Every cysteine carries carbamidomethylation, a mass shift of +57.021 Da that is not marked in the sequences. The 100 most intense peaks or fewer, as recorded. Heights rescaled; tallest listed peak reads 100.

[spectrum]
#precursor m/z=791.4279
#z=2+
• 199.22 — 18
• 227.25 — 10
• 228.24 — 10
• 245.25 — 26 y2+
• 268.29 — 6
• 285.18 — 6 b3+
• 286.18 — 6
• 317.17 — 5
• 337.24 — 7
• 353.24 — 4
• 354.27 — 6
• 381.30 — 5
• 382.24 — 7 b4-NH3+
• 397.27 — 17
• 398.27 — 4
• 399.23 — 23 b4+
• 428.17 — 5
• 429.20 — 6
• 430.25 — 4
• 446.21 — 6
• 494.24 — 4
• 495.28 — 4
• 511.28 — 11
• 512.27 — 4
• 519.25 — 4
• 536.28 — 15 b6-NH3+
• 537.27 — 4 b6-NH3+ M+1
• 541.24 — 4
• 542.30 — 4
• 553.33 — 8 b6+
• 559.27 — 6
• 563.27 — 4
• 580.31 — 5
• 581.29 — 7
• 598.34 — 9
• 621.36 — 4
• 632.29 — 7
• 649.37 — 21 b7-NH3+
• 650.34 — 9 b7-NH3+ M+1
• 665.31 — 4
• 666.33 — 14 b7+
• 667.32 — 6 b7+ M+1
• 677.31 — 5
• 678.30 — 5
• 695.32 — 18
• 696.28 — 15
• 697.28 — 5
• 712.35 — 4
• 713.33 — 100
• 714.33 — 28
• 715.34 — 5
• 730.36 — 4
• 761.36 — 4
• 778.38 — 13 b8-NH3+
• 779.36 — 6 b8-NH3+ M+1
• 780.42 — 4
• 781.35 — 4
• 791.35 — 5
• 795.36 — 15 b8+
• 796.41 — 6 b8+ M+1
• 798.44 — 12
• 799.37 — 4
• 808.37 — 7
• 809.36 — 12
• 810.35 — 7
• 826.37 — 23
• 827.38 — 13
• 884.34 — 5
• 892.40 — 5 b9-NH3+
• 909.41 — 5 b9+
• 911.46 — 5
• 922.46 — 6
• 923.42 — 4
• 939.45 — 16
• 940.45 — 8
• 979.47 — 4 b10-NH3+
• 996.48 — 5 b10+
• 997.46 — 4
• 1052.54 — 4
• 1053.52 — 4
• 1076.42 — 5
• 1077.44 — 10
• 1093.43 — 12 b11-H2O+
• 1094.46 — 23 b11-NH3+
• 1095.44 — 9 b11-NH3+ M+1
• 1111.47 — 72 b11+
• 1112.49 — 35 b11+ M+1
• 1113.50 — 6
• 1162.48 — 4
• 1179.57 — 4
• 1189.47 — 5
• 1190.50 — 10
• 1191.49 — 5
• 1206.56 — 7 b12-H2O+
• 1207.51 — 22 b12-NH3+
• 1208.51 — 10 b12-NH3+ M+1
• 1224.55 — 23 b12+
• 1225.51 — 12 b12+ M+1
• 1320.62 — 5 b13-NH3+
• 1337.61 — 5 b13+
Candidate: LNGNPGLENSDILII - near certain, 99%
Modifications: none
Matched intensity: 43%
Species: Trichodesmium erythraeum
Residues whose order the peaks leave open: L1-G3, P5-G6

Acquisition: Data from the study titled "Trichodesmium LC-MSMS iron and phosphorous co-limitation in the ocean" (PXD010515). The sample was obtained from Trichodesmium erythraeum IMS101. Conditions of this sample: strain: IMS101. Cleavage enzyme: trypsin. MS instrument: Orbitrap Fusion. Fragment masses are of low resolution, good to about 0.5 m/z.